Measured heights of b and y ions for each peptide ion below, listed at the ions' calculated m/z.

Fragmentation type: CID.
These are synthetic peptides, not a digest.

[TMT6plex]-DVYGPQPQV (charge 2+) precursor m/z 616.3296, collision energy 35
343.198; 68% = y3
345.197; 3% = b1
444.266; 6% = b2
568.309; 8% = y5
625.330; 9% = y6
664.350; 4% = b4
788.394; 6% = y7
889.462; 100% = b6
986.514; 1% = b7

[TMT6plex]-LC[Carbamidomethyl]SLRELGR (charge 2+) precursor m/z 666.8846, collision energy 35
232.140; 4% = y2
315.688; 11% = y5++
343.254; 27% = b1
345.224; 78% = y3
415.746; 2% = y7++
430.255; 13% = b5++
474.267; 27% = y4
494.776; 18% = b6++
495.761; 11% = y8++
503.285; 20% = b2
551.318; 24% = b7++
579.829; 58% = b8++
590.317; 49% = b3
630.368; 64% = y5
703.401; 18% = b4
743.452; 9% = y6
830.484; 22% = y7
859.502; 24% = b5
988.545; 100% = b6
990.515; 16% = y8
1101.629; 9% = b7
1158.650; 69% = b8

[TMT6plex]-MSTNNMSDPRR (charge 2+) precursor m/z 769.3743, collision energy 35
361.211; 1% = b1
428.273; 39% = y3
448.243; 1% = b2
549.290; 1% = b3
663.333; 2% = b4
682.318; 4% = b10++
908.417; 2% = b6
995.449; 1% = b7
1110.476; 100% = b8
1363.630; 10% = b10

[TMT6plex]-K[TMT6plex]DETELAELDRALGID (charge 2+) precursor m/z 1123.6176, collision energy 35
587.428; 26% = b1
644.373; 80% = y6
687.879; 21% = b8++
702.455; 100% = b2
744.422; 6% = b9++
759.400; 8% = y7
772.894; 1% = y14++
801.935; 26% = b10++
830.407; 1% = y15++
831.498; 19% = b3
872.484; 36% = y8
879.986; 48% = b11++
915.504; 19% = b12++
932.545; 9% = b4
972.046; 27% = b13++
1000.557; 76% = b14++
1001.526; 55% = y9
1057.099; 99% = b15++
1061.588; 39% = b5
1072.563; 15% = y10
1174.672; 19% = b6
1185.647; 32% = y11
1245.709; 20% = b7
1314.690; 8% = y12
1374.752; 36% = b8
1415.738; 21% = y13
1487.836; 9% = b9
1544.780; 51% = y14
1602.863; 85% = b10
1659.807; 16% = y15

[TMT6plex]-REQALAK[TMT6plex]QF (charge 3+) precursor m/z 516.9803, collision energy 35
166.086; 8% = y1
193.639; 12% = b1++
258.161; 25% = b2++
294.145; 21% = y2
322.190; 33% = b3++
326.205; 8% = y3++
357.708; 46% = b4++
386.271; 17% = b1
414.250; 79% = b5++
449.769; 46% = b6++
453.784; 8% = y6++
628.398; 62% = b7++
643.372; 12% = b3
651.403; 67% = y3
692.427; 37% = b8++
714.410; 17% = b4
722.440; 100% = y4
827.494; 12% = b5
835.524; 25% = y5
898.531; 8% = b6
906.561; 12% = y6
1034.620; 12% = y7

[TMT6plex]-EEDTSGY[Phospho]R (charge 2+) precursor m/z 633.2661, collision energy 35
359.213; 11% = b1
418.149; 5% = y2
475.170; 3% = y3
488.255; 13% = b2
562.202; 15% = y4
603.282; 100% = b3
663.250; 69% = y5
704.330; 6% = b4
778.277; 10% = y6
791.362; 7% = b5
848.383; 14% = b6
907.319; 4% = y7
1091.413; 13% = b7

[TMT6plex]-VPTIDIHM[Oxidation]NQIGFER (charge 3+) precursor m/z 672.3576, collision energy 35
304.162; 1% = y2
329.239; 7% = b1
451.230; 2% = y3
503.300; 15% = b7++
508.251; 10% = y4
527.339; 2% = b3
574.269; 19% = y9++
576.818; 7% = b8++
621.336; 8% = y5
630.811; 100% = y10++
633.839; 4% = b9++
640.423; 7% = b4
697.869; 6% = b10++
749.394; 3% = y6
754.411; 12% = b11++
755.450; 90% = b5
782.921; 3% = b12++
843.917; 11% = y14++
856.456; 3% = b13++
863.437; 14% = y7
868.534; 17% = b6
920.977; 4% = b14++
1005.593; 1% = b7
1010.472; 15% = y8
1147.531; 2% = y9

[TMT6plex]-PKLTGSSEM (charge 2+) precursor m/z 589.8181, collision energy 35
279.101; 3% = y2
327.223; 2% = b1
363.739; 3% = b5++
366.133; 5% = y3
407.255; 8% = b6++
426.710; 3% = y8++
450.771; 11% = b7++
453.165; 2% = y4
455.318; 13% = b2
510.186; 6% = y5
515.293; 100% = b8++
568.402; 34% = b3
611.234; 10% = y6
669.450; 19% = b4
724.318; 8% = y7
726.471; 10% = b5
813.503; 11% = b6
900.535; 13% = b7
1029.578; 3% = b8

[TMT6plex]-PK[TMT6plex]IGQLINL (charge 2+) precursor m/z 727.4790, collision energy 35
427.797; 1% = b4++
491.826; 21% = b5++
548.368; 56% = b6++
604.910; 78% = b7++
661.932; 100% = b8++
684.481; 3% = b2
797.565; 4% = b3
854.586; 2% = b4
982.645; 4% = b5
1095.729; 4% = b6
1208.813; 3% = b7